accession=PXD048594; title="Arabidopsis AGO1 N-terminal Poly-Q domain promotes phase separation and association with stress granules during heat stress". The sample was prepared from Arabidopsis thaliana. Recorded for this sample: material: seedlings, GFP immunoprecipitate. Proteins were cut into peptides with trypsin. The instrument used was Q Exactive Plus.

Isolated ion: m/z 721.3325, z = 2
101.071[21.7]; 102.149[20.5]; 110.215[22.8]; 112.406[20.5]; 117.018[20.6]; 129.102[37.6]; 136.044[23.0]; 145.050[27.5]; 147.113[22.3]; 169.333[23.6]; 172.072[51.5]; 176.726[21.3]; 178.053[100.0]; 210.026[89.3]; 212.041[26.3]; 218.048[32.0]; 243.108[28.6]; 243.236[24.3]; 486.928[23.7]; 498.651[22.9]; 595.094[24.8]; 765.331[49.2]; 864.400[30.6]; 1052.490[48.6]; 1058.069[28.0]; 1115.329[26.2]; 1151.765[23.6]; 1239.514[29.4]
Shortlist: {"GNAFSTVSTNNDSK": "90%"}
Mods: none
Share of listed intensity explained: 29%
Backbone bonds with an ion: 6 of 13
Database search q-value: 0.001
Peak labels:
147.113 y1
765.331 y7
864.400 y8
1052.490 y10
172.072 b2
243.108 b3
129.102 y1-H2O